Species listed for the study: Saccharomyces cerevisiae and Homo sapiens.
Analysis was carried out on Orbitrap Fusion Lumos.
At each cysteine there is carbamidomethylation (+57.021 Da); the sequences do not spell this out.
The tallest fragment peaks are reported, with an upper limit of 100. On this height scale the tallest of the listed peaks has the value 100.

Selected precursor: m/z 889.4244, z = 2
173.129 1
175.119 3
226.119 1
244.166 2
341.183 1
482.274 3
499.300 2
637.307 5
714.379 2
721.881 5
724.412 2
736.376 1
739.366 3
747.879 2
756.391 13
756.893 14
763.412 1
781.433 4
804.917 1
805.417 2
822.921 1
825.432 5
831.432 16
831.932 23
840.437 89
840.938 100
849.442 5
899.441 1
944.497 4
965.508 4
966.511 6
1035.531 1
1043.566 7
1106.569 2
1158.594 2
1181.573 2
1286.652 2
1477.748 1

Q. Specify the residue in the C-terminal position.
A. Arginine (R).

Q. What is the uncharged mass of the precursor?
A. The neutral mass is 1776.834 Da, from (m/z − 1.00728) × 2.

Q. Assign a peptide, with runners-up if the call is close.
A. APS(ph)RQDVYGPQPQVR
Conf.: 99%

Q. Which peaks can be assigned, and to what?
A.
175.12	y1
226.12	internal PQ
482.27	y4-NH3
499.30	y4
637.31	b6-H3PO4
721.88	y12^2
724.41	y6
736.38	b7-H3PO4
756.39	y13-H3PO4^2
756.89	y13-H3PO4^2 13C
781.43	y7
804.92	y14-H3PO4^2
805.42	y14-H3PO4^2 13C
840.44	precursor-H3PO4^2
840.94	precursor-H3PO4^2 13C
899.44	b8-H3PO4
944.50	y8
1043.57	y9
1158.59	y10
1181.57	b11-H3PO4
1286.65	y11

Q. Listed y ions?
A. y1, y4, y6, y7, y8, y9, y10, y11 and y12.